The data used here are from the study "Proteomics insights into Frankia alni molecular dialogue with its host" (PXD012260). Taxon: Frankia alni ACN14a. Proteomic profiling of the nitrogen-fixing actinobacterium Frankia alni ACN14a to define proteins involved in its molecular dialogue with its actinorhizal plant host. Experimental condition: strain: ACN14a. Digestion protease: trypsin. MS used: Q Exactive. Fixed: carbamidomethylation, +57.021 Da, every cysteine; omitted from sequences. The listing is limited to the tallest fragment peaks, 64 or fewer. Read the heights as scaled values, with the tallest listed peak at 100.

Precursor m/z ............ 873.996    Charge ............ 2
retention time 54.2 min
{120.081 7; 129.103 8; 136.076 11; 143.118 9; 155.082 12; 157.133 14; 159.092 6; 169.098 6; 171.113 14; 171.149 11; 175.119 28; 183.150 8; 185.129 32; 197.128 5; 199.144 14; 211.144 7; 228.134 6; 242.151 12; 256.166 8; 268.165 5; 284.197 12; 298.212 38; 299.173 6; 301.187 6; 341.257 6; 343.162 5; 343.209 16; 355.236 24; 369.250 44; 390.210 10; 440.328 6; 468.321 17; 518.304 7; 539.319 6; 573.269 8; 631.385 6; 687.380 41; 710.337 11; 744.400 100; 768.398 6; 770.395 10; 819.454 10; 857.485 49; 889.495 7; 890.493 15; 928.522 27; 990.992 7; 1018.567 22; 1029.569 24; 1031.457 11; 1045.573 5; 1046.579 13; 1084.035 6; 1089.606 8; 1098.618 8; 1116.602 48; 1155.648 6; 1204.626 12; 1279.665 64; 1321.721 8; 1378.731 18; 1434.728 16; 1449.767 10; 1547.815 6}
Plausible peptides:
1. AIIAVYSTALGPSLGGTR (probable, 90%)
Modifications: none | Chemical formula: C78H131N21O24 | Monoisotopic mass: 1745.9676 Da | Bond coverage: 12 of 17 | From protein: Valine dehydrogenase (ValDH) (vdh, Q0RUC9) | Location: 26-43 | Residues whose order the peaks leave open: A1-I2, P12-L14, G15-T17
Interpreted peaks: imm. Y at 136.076, AV-CO internal at 143.118, GP internal at 155.082, a2 at 157.133, AV internal at 171.113, y1 at 175.119, b2 at 185.129, LGG internal at 228.134, ALG internal at 242.151, LGP internal at 268.165, IAV internal at 284.197, b3 at 298.212, a4 at 341.257, b4 at 369.250, y4 at 390.210, b5 at 468.321, b6 at 631.385, y7 at 687.380, y8 at 744.400, b8 at 819.454, y9 at 857.485, b9 at 890.493, y10 at 928.522, y11 at 1029.569, y12 at 1116.602, y13 at 1279.665, y14 at 1378.731, y15 at 1449.767